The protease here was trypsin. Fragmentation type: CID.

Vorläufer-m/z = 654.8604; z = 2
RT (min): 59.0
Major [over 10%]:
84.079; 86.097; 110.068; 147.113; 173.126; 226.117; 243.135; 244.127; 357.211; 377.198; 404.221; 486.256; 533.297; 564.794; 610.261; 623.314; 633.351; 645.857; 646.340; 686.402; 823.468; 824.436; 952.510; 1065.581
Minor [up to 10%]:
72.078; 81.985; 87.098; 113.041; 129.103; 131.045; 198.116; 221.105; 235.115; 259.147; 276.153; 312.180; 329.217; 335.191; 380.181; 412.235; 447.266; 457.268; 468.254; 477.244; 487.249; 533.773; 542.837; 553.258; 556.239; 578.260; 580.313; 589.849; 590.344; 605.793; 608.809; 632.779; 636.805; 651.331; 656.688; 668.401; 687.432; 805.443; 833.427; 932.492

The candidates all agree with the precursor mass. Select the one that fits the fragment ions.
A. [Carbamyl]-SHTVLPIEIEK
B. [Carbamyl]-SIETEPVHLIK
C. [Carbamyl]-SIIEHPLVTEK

Answer: C
Matched b and y ion counts: 4 for A, 6 for B and 15 for C.

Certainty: probable
Peak assignments: 72.078 = V immonium, 84.079 = K-17 immonium, 86.097 = L/I immonium, 129.103 = y1-18, 131.045 = b1, 147.113 = y1, 226.117 = b2-18, 243.135 = internal IE, 244.127 = b2, 276.153 = y2, 329.217 = a3, 335.191 = y6-17^2, 357.211 = b3, 377.198 = y3, 412.235 = y7^2, 468.254 = b4-18, 477.244 = internal IEHP, 486.256 = b4, 533.297 = y9^2, 589.849 = y10^2, 623.314 = b5, 645.857 = p-18^2, 646.340 = p-17^2, 668.401 = y6-18, 686.402 = y6, 805.443 = y7-18, 823.468 = y7, 952.510 = y8, 1065.581 = y9